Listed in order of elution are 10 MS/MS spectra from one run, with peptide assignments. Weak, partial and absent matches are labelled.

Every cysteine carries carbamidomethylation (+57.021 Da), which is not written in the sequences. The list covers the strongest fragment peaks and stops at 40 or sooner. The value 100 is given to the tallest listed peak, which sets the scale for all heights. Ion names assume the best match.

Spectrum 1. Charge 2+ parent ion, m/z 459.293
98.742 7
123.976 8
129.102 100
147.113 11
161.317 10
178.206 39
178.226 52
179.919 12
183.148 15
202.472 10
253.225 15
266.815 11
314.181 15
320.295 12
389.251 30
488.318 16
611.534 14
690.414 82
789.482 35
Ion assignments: y1 +K at 147.113, y2 +K[+114.0429] at 389.251, y3 +V at 488.318, y5 +TT at 690.414, y6 +V at 789.482, y1-H2O at 129.102
Matches:
1. KVTTVK[+114.0429]K 0.98
PTMs: a diglycine remnant of ubiquitin on K6; Theoretical neutral mass: 916.5706 Da; Cleavages seen: 5 of 6; Protein's organism: Homo sapiens; Neutral mass: 916.571 Da

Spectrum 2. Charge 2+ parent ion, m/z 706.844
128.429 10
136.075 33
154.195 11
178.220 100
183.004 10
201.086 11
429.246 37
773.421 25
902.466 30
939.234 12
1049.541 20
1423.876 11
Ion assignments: y5 at 773.421, y6 +E at 902.466, y7 +F at 1049.541, b2 +EA at 201.086, Y immonium at 136.075
Matches:
1. EAYFEK[+114.0429]QQQK 0.85
PTMs: a diglycine remnant of ubiquitin on K6; Theoretical neutral mass: 1411.6732 Da; Cleavages seen: 4 of 9; Protein's organism: Homo sapiens; Neutral mass: 1411.673 Da

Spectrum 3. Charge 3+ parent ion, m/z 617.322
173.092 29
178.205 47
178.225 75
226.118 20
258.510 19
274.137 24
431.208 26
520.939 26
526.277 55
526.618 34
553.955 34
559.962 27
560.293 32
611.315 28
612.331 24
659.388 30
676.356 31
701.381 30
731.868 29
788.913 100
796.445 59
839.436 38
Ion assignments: y4 at 659.388, y5 +H at 796.445, y9 2+ at 612.331, y10 2+ +Q at 676.356, y12 2+ +PQ at 788.913, y12 3+ at 526.277, y13 2+ +T at 839.436, y13 3+ at 559.962, b2 +TA at 173.092, b3 +T at 274.137, y11-NH3 2+ at 731.868, parent-H2O 3+ at 611.315, internal PQ at 226.118, y13 3+ M+1 at 560.293
Matches:
1. TATPQQAQEVHEK[+114.0429]LR 0.90
PTMs: a diglycine remnant of ubiquitin on K13; Theoretical neutral mass: 1848.9442 Da; Cleavages seen: 6 of 14; Protein's organism: Homo sapiens; Neutral mass: 1848.944 Da

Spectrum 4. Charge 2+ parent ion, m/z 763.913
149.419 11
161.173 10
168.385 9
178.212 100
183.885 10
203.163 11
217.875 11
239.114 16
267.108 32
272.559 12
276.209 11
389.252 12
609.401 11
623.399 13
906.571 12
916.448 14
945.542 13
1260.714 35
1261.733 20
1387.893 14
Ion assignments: y2 +K[+114.0429]K at 389.252, y7 at 945.542, y10 +TLT at 1260.714, b2 +HE at 267.108, a2 at 239.114
Matches:
1. HETLTSLNLEK[+114.0429]K 0.75
2. HETLTSLNLEKK[+114.0429] 0.15
The site of the modification is ambiguous.
Protein's organism: Homo sapiens; Neutral mass: 1525.811 Da

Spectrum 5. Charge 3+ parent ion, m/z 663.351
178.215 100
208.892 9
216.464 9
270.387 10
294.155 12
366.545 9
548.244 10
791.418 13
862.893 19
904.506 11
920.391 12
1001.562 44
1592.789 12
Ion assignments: y8 at 791.418, y9 +L at 904.506, y10 +P at 1001.562, b3 +HGV at 294.155
Matches:
1. HGVPPPCK[+114.0429]PLASASISQK 0.60
Neutral mass: 1987.031 Da

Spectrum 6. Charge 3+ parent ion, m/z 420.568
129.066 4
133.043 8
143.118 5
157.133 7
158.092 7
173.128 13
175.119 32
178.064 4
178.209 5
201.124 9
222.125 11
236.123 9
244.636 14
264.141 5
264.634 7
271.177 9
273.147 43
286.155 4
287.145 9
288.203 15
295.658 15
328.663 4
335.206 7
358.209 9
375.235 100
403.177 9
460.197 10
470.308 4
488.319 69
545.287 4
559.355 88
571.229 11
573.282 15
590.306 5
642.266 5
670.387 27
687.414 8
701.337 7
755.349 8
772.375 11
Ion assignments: y1 +R at 175.119, y2 +L at 288.203, y3 +S at 375.235, y4 +L at 488.319, y5 +A at 559.355, y6 +Q at 687.414, b2 +CK[+114.0429] at 403.177, b3 +G at 460.197, b4 +L at 573.282, b4 2+ at 287.145, b5 +Q at 701.337, b6 +A at 772.375, y1-NH3 at 158.092, y2-NH3 at 271.177, y3-NH3 at 358.209, y4-H2O at 470.308, y6-NH3 at 670.387, y6-H2O 2+ at 335.206, b6-NH3 at 755.349, a1 at 133.043, a4 at 545.287, internal LS-CO at 173.128, internal LS at 201.124
Matches:
1. CK[+114.0429]GLQALSLR 0.99
PTMs: a diglycine remnant of ubiquitin on K2; Theoretical neutral mass: 1258.6816 Da; Cleavages seen: 8 of 9; Protein's organism: Homo sapiens; Neutral mass: 1258.682 Da

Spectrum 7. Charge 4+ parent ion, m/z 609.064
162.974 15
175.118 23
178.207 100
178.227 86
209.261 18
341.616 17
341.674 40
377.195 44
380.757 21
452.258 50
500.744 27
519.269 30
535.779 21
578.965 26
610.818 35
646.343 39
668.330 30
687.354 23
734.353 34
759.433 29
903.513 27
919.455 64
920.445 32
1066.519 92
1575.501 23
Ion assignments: y5 at 646.343, y6 +I at 759.433, y7 +C at 919.455, y8 +F at 1066.519, b4 at 377.195, b7 2+ +HPA at 341.674
Matches:
1. APAHHPAAISTAK[+114.0429]FCIQEIEK 0.90
PTMs: a diglycine remnant of ubiquitin on K13; Theoretical neutral mass: 2432.2271 Da; Cleavages seen: 6 of 20; Protein's organism: Homo sapiens; Neutral mass: 2432.227 Da

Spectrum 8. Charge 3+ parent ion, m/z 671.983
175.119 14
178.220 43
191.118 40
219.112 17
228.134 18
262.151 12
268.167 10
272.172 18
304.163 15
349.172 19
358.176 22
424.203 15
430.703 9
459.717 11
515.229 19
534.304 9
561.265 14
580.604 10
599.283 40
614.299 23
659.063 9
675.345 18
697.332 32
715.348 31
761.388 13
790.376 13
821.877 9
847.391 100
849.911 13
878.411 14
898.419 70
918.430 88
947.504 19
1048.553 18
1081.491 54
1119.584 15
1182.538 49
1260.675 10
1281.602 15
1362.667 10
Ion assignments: y1 +R at 175.119, y2 +E at 304.163, y4 +K[+114.0429]E at 675.345, y5 +D at 790.376, y6 +G at 847.391, y6 2+ at 424.203, y7 +A at 918.430, y7 2+ at 459.717, y8 +Y at 1081.491, y9 +T at 1182.538, y10 +V at 1281.602, y15 2+ at 898.419, y15 3+ at 599.283, b2 +FA at 219.112, a2 at 191.118, internal PGL at 268.167, internal PGLSC at 515.229, internal PGLSCV at 614.299
Matches:
1. FAPGLSCVTYAGDK[+114.0429]EER 0.99
PTMs: a diglycine remnant of ubiquitin on K14; Theoretical neutral mass: 2012.9262 Da; Cleavages seen: 10 of 16; Protein's organism: Homo sapiens; Neutral mass: 2012.927 Da

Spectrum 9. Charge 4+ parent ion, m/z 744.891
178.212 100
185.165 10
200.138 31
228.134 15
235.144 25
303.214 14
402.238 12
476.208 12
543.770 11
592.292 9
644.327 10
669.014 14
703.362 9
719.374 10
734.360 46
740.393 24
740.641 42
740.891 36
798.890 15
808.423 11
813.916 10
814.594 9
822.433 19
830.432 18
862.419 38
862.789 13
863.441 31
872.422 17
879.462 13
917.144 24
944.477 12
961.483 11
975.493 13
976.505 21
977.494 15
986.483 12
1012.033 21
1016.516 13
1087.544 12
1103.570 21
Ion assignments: y2 +KR at 303.214, y4 +CE at 592.292, y6 +AA at 734.360, y7 +Q at 862.419, y8 +L at 975.493, y9 +Q at 1103.570, y21 3+ at 862.789, y22 3+ +Y at 917.144, b2 +QV at 228.134, y9-NH3 2+ at 543.770, b8-NH3 at 944.477, a2 at 200.138, parent-H2O 4+ at 740.393, parent-NH3 4+ at 740.641, parent-NH3 4+ M+1 at 740.891
Matches:
1. QVYVDKVEK[+114.0429]MQQALVQLQAACEKR 0.70
2. QVYVDK[+114.0429]VEKMQQALVQLQAACEKR 0.20
The site of the modification is ambiguous.
Protein's organism: Homo sapiens; Neutral mass: 2975.535 Da

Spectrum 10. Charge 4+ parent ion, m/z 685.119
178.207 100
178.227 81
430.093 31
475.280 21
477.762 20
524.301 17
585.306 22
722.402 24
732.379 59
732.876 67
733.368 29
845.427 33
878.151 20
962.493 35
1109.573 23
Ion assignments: y5 at 585.306, y8 +YTL at 962.493, y9 +F at 1109.573, y12 2+ +PWA at 732.379, y14 2+ +PE at 845.427, b8 2+ at 475.280, y12 2+ M+1 at 732.876
Matches:
1. KKYPGVIYVPEPWAFYTLHVSSR 0.90
PTMs: none; Theoretical neutral mass: 2736.4428 Da; Cleavages seen: 6 of 22; Protein's organism: Homo sapiens; Neutral mass: 2736.447 Da

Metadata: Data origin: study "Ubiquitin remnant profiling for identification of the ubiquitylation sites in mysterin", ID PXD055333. The sample was prepared from Homo sapiens. Sample details: strain: HEK293T; material: cells; genotype: mysterin RING finger mutant (H4014N) overexpression; extract: K-ε-GG ubiquitin remnant peptide enrichment. Proteins were cut into peptides with trypsin. How were the spectra acquired? On Orbitrap Fusion Lumos, using HCD.